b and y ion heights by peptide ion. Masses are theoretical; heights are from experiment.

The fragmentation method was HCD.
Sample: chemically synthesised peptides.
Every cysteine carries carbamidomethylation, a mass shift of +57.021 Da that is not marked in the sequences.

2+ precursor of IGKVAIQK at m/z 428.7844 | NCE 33
147.113	400	y1
171.113	190	b2
275.171	390	y2
291.702	20	b6++
299.208	170	b3
343.732	260	y6++
372.242	699	y7++
388.255	340	y3
398.276	290	b4
459.293	689	y4
469.313	539	b5
558.361	899	y5
582.397	190	b6
686.456	200	y6
710.456	30	b7
743.477	999	y7

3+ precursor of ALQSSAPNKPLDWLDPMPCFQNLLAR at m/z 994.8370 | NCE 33
175.119	90	y1
185.128	80	b2
246.156	100	y2
313.187	100	b3
359.240	80	y3
400.219	40	b4
472.324	40	y4
511.266	20	y8++
558.288	30	b6
559.792	490	y9++
586.367	100	y5
625.313	60	y10++
673.839	30	y11++
704.865	20	b13++
714.426	100	y6
861.494	210	y7
897.479	20	b9
994.532	20	b10
1021.525	180	y8
1107.616	30	b11
1118.578	999	y9
1213.111	10	y20++
1222.643	120	b12
1249.618	70	y10
1346.671	639	y11
1408.722	10	b13
1461.698	140	y12
1521.806	10	b14
1574.782	20	y13
1636.833	80	b15
1760.861	10	y14

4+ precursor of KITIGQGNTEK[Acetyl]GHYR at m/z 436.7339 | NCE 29
175.119	300	y1
238.124	25	y3++
242.186	237	b2
266.635	37	y4++
338.182	387	y2
343.234	362	b3
351.688	487	y5++
416.209	237	y6++
456.318	412	b4
466.733	712	y7++
475.241	250	y3
513.340	337	b5
523.754	237	y8++
532.263	999	y4
552.265	587	y9++
641.398	62	b6
702.368	712	y5
831.411	325	y6
932.458	125	y7

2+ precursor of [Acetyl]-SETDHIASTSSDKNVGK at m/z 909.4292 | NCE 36
130.050	60	b1
147.113	50	y1
204.134	280	y2
259.092	30	b2
303.203	180	y3
360.140	40	b3
417.246	190	y4
475.167	30	b4
545.341	170	y5
612.226	999	b5
660.367	30	y6
672.349	50	y13++
725.310	330	b6
747.400	30	y7
758.332	90	b14++
780.387	10	y15++
796.347	230	b7
807.866	20	b15++
834.432	50	y8
883.379	50	b8
935.479	40	y9
984.427	10	b9
1022.511	90	y10
1071.459	10	b10
1093.548	210	y11
1206.632	70	y12
1273.518	80	b12
1343.691	20	y13
1401.613	30	b13
1515.656	10	b14

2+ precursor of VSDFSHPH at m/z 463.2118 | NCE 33
156.077	270	y1
187.108	310	b2
253.130	999	y2
302.135	90	b3
312.648	60	y5++
390.188	140	y3
413.678	140	y7++
477.220	230	y4
624.289	380	y5
739.316	519	y6
826.348	909	y7